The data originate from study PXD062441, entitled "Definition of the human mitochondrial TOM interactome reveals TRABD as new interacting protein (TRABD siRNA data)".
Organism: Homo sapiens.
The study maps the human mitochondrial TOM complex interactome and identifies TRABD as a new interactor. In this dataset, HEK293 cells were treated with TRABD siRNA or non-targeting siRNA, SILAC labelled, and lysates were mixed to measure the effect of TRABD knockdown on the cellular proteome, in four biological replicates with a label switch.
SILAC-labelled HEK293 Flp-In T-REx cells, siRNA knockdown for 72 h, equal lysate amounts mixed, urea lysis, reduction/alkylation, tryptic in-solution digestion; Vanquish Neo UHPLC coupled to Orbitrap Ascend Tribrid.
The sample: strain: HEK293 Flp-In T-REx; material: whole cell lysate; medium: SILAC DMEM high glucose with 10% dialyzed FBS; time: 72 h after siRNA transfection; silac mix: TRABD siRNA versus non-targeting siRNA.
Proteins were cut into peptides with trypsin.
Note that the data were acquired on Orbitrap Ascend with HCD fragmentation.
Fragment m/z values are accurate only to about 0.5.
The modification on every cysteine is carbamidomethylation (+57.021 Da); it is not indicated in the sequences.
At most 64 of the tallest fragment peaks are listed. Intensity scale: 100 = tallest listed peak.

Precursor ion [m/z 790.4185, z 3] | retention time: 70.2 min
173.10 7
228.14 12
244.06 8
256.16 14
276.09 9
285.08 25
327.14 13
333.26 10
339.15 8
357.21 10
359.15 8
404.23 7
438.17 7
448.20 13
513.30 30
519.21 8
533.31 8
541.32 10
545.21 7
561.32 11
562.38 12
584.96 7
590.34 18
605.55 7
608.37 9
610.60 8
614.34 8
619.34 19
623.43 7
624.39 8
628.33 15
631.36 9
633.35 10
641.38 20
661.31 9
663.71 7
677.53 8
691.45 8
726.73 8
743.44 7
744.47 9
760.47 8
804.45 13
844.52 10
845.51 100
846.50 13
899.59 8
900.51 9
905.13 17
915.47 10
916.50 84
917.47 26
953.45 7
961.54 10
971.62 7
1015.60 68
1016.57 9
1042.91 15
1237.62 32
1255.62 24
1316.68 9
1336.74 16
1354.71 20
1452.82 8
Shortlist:
  GVQYLNEIK(+8.01)DSVVAGFQWATK(+8.01) (confident, 99%)
Modified residues: a heavy SILAC label on K9 and a heavy SILAC label on K21 | Chemical formula: C96[13C]12H165N23[15N]4O32 | Calculated monoisotopic mass: 2368.2398 Da | Intensity explained: 66% | From protein: Elongation factor 2 (EEF2, P13639) | Organism: Homo sapiens | Residues whose order the peaks leave open: G1-Q3, N6-E7, G15-F16, T20-K21
Assigned peaks: {"256.16": "y2", "327.14": "y3", "513.30": "y4", "641.38": "y5", "845.51": "y7", "916.50": "y8", "1015.60": "y9", "1316.68": "y12", "1452.82": "y13", "905.13": "y16^2", "961.54": "y17^2", "1042.91": "y18^2", "285.08": "b3", "448.20": "b4", "561.32": "b5", "804.45": "b7", "584.96": "b10^2", "1255.62": "b11", "628.33": "b11^2", "1354.71": "b12", "623.43": "y5-H2O", "624.39": "y5-NH3", "900.51": "b8-NH3", "1237.62": "b11-H2O", "619.34": "b11-H2O^2", "1336.74": "b12-H2O", "533.31": "a5", "846.50": "y7 M+1", "1016.57": "y9 M+1"}